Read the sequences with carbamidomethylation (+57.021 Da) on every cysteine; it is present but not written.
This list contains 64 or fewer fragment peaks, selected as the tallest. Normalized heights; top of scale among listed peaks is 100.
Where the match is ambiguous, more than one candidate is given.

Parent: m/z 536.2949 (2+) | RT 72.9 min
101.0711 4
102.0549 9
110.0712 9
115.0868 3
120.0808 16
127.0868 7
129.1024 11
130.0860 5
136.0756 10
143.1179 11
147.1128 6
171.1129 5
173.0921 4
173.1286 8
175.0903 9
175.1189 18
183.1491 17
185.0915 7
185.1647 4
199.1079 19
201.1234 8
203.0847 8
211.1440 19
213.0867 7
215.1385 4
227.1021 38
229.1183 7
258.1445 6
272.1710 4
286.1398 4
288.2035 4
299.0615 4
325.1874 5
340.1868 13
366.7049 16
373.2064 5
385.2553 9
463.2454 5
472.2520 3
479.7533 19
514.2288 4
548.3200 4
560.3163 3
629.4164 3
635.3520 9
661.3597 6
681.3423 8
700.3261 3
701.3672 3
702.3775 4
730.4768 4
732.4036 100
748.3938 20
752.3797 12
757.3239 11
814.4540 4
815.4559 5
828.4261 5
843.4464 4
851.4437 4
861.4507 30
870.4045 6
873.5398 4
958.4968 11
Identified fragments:
- y6, 732.4036
- internal PE, 227.1021
- y7, 861.4507
- y8++, 479.7533
- internal PE-CO, 199.1079
- b2, 211.1440
- y1, 175.1189
- a2, 183.1491
- y6++, 366.7049
- b3, 340.1868
- y8, 958.4968
- imm Y, 136.0756
- y3, 385.2553
- y5, 635.3520
- imm E, 102.0549
- internal PS, 185.0915
- y2, 288.2035
- y4, 548.3200
Likeliest peptide: LPEPSYPLR
Match probability: 0.99
Next best: none in contention
Elemental formula: C50H78N12O14
Theoretical neutral mass: 1070.5760 Da
Mass error: -0.7 ppm
Matched intensity: 55%
Neutral mass: 1070.575 Da
Residues whose order the peaks leave open: none

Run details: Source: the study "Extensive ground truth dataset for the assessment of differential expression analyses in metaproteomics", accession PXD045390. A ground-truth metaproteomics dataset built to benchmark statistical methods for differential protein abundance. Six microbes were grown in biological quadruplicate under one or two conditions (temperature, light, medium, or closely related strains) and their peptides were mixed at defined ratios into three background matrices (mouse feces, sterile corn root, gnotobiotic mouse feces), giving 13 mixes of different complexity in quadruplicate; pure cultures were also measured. The proteins had been digested by trypsin. Measured on Orbitrap Exploris 480 (HCD).